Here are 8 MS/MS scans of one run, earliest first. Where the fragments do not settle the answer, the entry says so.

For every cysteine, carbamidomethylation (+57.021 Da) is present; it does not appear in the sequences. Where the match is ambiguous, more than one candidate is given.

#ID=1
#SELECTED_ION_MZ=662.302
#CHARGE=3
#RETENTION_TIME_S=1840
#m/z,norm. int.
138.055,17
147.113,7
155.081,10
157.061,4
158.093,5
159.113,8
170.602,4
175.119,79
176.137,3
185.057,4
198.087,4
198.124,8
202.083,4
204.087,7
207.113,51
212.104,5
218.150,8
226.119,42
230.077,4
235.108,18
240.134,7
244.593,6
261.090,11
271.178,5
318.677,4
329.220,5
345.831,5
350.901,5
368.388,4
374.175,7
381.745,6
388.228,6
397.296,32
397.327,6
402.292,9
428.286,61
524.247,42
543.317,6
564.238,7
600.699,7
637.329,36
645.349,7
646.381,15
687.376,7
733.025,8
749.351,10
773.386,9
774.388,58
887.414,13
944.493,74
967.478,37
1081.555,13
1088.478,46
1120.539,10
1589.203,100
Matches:
#1 TGPQCDSSAHGIHIGYER | fairly confident, 90%
Matched intensity: 31%
Marked peaks: 175.119 y1+, 524.247 y4+, 637.329 y5+, 774.388 y6+, 944.493 y8+, 1081.555 y9+, 158.093 y1-NH3+
Likely co-fragmented peptide: AYSNDNDDPLAK (2+, m/z 661.80): 147.113 y1+, 218.150 y2+, 235.108 b2+, 428.286 y4+, 543.317 y5+, 887.414 y8+, 1088.478 y10+

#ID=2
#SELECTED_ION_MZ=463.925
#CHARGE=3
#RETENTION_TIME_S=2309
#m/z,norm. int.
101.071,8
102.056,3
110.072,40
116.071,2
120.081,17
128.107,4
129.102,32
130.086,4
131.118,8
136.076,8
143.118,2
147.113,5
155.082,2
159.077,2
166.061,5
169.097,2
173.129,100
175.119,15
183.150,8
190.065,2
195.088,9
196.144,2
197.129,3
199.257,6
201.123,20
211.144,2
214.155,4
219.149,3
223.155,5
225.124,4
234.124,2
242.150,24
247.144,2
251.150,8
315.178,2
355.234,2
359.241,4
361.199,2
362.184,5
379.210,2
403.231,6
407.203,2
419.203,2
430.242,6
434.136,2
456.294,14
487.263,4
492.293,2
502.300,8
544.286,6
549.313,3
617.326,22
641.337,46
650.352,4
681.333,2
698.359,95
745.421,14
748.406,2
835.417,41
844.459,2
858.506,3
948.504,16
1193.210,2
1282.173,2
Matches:
#1 SLLQIHGPGGPTGR | confident, 99%
Matched intensity: 67%
Marked peaks: 175.119 y1+, 430.242 y4+, 487.263 y5+, 544.286 y6+, 641.337 y7+, 698.359 y8+, 835.417 y9+, 948.504 y10+, 201.123 b2+, 315.178 y3-H2O+, 681.333 y8-NH3+, 173.129 a2+, 155.082 int. GP, 159.077 int. TG, 195.088 int. HG, 214.155 int. LQ-CO, 223.155 int. IH-CO, 242.150 int. LQ, 251.150 int. IH, 355.234 int. LLQ, 379.210 int. QIH, 492.293 int. LQIH, 101.071 Imm-Q, 110.072 Imm-H

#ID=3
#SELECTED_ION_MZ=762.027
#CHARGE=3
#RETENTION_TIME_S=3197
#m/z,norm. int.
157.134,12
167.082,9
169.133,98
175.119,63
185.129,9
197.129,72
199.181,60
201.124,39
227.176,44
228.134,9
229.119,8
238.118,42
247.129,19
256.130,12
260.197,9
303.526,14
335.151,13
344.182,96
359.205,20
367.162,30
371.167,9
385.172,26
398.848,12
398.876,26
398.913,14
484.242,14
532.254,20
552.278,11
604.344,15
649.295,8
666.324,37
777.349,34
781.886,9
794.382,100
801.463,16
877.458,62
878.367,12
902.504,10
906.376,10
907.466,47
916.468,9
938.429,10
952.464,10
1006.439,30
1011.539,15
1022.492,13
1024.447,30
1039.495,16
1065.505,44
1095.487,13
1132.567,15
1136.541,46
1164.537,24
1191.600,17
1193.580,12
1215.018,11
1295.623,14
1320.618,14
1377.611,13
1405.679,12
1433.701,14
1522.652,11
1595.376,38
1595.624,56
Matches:
#1 IILNQSNMSM(ox)NDIQNTFER | tentative, 50%
#2 IILNQSNM(ox)SMNDIQNTFER | tentative, 40%
Marked peaks, assuming the first: 175.119 y1+, 552.278 y4+, 666.324 y5+, 794.382 y6+, 907.466 y7+, 1022.492 y8+, 1136.541 y9+, 227.176 b2+, 1377.611 b12+, 649.295 y5-NH3+, 777.349 y6-NH3+, 199.181 a2+

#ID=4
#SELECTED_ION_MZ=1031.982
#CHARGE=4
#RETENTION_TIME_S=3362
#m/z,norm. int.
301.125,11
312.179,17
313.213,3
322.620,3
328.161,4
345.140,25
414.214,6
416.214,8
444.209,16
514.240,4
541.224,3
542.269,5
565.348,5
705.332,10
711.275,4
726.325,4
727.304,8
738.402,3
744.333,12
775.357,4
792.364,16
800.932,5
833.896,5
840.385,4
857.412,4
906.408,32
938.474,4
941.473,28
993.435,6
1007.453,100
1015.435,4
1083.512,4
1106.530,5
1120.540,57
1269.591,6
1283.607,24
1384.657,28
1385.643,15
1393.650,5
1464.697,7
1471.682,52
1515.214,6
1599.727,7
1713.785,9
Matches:
#1 TENVNWINATPSNLHSQNDLYNQSTYITNSYTEHR | fairly confident, 90%
Matched intensity: 76%
Marked peaks: 312.179 y2+, 542.269 y4+, 705.332 y5+, 792.364 y6+, 906.408 y7+, 1007.453 y8+, 1120.540 y9+, 1283.607 y10+, 1384.657 y11+, 1471.682 y12+, 1713.785 y14+, 345.140 b3+, 444.209 b4+, 744.333 b6+, 857.412 b7+, 541.224 b5-NH3+, 726.325 b6-H2O+, 727.304 b6-NH3+, 840.385 b7-NH3+, 416.214 a4+, 328.161 int. NVN, 414.214 int. NWI, 514.240 int. NVNW

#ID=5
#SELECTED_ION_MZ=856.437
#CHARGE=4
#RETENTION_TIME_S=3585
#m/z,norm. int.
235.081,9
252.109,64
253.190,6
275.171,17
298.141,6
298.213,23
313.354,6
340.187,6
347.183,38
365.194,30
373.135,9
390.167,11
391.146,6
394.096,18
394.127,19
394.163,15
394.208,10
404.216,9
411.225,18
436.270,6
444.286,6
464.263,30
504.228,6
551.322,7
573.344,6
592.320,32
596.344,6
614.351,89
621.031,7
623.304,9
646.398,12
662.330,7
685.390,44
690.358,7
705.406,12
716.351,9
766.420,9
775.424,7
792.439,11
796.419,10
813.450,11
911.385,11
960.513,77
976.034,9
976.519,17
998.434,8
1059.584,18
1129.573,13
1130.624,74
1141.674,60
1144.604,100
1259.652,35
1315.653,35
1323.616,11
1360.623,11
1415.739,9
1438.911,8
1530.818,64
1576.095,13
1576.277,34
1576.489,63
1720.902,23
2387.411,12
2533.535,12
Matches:
#1 HNLVQISPEVGEHFDPNIHEAVFQAPLEAGK | confident, 99%
Matched intensity: 50%
Marked peaks: 275.171 y3+, 404.216 y4+, 614.351 y6+, 685.390 y7+, 813.450 y8+, 960.513 y9+, 1059.584 y10+, 1130.624 y11+, 1259.652 y12+, 1720.902 y16+, 252.109 b2+, 365.194 b3+, 464.263 b4+, 592.320 b5+, 705.406 b6+, 792.439 b7+, 596.344 y6-H2O+, 796.419 y8-NH3+, 690.358 y13-NH3++, 235.081 b2-NH3+, 347.183 b3-H2O+, 436.270 a4+, 340.187 int. PLE, 411.225 int. APLE, 662.330 int. PNIHEA

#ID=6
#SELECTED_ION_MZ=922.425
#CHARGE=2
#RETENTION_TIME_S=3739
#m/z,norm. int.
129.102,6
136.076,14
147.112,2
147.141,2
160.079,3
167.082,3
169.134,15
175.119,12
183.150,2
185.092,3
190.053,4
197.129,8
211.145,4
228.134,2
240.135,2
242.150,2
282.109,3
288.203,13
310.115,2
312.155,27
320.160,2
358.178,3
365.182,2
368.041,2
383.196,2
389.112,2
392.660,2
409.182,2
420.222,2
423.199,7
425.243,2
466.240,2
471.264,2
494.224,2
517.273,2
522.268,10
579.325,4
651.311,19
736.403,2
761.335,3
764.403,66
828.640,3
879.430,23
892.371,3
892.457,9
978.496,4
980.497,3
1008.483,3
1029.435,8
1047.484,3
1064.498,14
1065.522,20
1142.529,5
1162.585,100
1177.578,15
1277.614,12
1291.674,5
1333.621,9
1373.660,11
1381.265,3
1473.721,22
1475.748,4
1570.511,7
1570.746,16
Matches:
#1 (ac)-M(ox)LNGDILHMEDNDLR | fairly confident, 90%
Matched intensity: 9%
Marked peaks: 175.119 y1+, 288.203 y2+, 517.273 y4+, 761.335 y6+, 892.371 y7+, 1029.435 y8+, 1142.529 y9+, 190.053 b1+
Likely co-fragmented peptide: LGHDVELQDGILPVDPSVDGQLYQR (3+, m/z 921.80): 423.199 b4+, 466.240 y3+, 522.268 b5+, 579.325 y4+, 651.311 b6+, 764.403 y6+, 879.430 y7+, 892.457 b8+, 978.496 y8+, 1064.498 b10+, 1162.585 y10+, 1177.578 b11+, 1277.614 y11+

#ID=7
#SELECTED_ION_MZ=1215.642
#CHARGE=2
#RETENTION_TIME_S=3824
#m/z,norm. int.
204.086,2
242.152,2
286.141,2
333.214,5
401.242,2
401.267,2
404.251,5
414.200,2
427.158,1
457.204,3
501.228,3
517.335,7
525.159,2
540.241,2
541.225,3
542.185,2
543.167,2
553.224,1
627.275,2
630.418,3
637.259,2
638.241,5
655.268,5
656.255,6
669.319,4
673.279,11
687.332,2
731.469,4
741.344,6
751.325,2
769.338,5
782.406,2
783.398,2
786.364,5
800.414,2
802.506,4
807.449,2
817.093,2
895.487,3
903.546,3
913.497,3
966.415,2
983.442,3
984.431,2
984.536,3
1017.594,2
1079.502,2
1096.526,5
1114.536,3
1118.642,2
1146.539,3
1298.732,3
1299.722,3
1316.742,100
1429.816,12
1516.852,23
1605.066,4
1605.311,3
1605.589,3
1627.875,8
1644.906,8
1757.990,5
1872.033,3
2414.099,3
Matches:
#1 LGDGNTDIQSLPTTNTATILASVK | confident, 99%
Matched intensity: 76%
Marked peaks: 333.214 y3+, 404.251 y4+, 517.335 y5+, 630.418 y6+, 731.469 y7+, 802.506 y8+, 903.546 y9+, 1017.594 y10+, 1118.642 y11+, 1316.742 y13+, 1429.816 y14+, 1516.852 y15+, 1644.906 y16+, 1757.990 y17+, 286.141 b3+, 457.204 b5+, 673.279 b7+, 786.364 b8+, 1114.536 b11+, 1298.732 y13-H2O+, 1299.722 y13-NH3+, 1627.875 y16-NH3+, 540.241 b6-H2O+, 541.225 b6-NH3+, 655.268 b7-H2O+, 656.255 b7-NH3+, 769.338 b8-NH3+, 983.442 b10-H2O+, 984.431 b10-NH3+, 1096.526 b11-H2O+, 242.152 int. IQ, 414.200 int. PTTN

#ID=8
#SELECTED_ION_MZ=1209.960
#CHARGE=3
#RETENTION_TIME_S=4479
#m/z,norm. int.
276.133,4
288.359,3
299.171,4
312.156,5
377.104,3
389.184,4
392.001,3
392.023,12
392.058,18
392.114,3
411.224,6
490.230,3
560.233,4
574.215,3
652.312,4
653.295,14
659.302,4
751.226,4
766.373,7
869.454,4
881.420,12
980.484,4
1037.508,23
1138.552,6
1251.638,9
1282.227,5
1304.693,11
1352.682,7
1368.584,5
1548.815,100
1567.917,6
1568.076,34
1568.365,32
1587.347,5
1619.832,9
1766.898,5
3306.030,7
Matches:
#1 TPYQYLKPDVVSWGVQFAPVTLTGVTQTTESSK | fairly confident, 90%
Matched intensity: 59%
Marked peaks: 276.133 y5++, 652.312 y6+, 881.420 y8+, 980.484 y9+, 1037.508 y10+, 1138.552 y11+, 1251.638 y12+, 1352.682 y13+, 1548.815 y15+, 1619.832 y16+, 1766.898 y17+, 490.230 b4+, 653.295 b5+, 766.373 b6+, 1304.693 b11+, 312.156 int. PDV, 411.224 int. PDVV

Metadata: Taxon: Schistosoma mansoni. Experimental condition: material: esophageal fragment; time: adult, 45 days after mouse infection. Cleavage enzyme: trypsin.